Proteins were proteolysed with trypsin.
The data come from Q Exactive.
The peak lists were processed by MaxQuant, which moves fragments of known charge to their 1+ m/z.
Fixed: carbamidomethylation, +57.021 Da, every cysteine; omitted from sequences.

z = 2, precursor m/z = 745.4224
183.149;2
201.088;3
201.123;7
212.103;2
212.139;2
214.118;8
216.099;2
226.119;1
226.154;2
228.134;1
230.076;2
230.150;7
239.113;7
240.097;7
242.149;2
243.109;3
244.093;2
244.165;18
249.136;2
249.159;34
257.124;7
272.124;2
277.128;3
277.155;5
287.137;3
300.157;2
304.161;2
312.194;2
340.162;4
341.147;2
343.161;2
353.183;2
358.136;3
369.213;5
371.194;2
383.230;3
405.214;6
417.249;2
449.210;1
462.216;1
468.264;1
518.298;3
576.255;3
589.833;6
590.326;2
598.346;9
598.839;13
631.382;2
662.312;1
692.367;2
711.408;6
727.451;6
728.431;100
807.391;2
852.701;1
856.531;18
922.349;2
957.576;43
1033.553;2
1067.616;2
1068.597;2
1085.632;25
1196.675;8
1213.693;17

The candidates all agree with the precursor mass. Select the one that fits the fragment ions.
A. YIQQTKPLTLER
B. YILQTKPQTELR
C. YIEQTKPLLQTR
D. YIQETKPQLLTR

The answer is A.

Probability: 99%
Labelled peaks: 304.161: y2, 417.249: y3, 518.298: y4, 631.382: y5, 728.431: y6, 856.531: y7, 957.576: y8, 1085.632: y9, 1213.693: y10, 277.155: b2, 405.214: b3, 287.137: y2-17, 711.408: y6-17, 1067.616: y9-18, 1068.597: y9-17, 1196.675: y10-17, 598.346: y10-18^2+, 598.839: y10-17^2+, 249.159: a2, 212.139: int TK-18, 226.154: int KP, 230.150: int TK, 242.149: int IQ, 257.124: int QQ, 312.194: int PLT